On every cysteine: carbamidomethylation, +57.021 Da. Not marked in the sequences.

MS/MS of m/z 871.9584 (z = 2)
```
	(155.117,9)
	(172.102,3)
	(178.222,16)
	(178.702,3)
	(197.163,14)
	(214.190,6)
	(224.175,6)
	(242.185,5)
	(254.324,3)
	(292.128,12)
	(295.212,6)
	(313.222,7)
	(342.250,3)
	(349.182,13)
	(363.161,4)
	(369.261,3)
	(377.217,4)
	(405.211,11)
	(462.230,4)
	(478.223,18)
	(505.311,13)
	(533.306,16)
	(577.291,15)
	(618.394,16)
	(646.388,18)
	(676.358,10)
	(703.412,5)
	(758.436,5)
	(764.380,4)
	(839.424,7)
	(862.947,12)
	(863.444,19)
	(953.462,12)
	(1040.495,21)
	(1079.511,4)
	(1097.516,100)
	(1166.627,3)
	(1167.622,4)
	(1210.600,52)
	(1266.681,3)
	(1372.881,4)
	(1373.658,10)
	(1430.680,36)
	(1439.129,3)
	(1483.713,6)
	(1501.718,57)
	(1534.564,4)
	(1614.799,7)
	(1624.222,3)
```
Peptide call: KIAGYLGSNYVVESSR
Confidence in the match: 0.99
Theoretical neutral mass: 1741.8999 Da; Error: +1.3 ppm; Matched intensity: 85%; Bond coverage: 13 of 15; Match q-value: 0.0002; Species: Mycolicibacterium smegmatis; Observed mass: 1741.902 Da; Residues the ladder does not order: S14-R16
What each peak is: 1097.516: y10 | 1501.718: y14 | 1210.600: y11 | 1430.680: y13 | 1040.495: y9 | 863.444: precursor-NH3(2+) | 478.223: y4 | 646.388: b6 | 533.306: b5 | 618.394: a6 | 577.291: y5 | 505.311: a5 | 349.182: y3 | 292.128: int AGY | 862.947: precursor-H2O(2+) | 953.462: y8 | 405.211: int IAGY | 676.358: y6 | 1373.658: y12 | 1614.799: y15 | 313.222: b3 | 839.424: y7 | 1483.713: y14-H2O | 295.212: b3-H2O | 214.190: a2 | 224.175: b2-H2O | 703.412: b7 | 242.185: b2 | 1167.622: b11 isotope | 1079.511: y10-H2O | 1166.627: b11

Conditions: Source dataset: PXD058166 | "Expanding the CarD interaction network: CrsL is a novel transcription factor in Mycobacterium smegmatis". The biological source of the sample is Mycolicibacterium smegmatis. Digestion enzyme: trypsin. The measurements used Orbitrap Fusion Lumos as the mass spectrometer and HCD for fragmentation.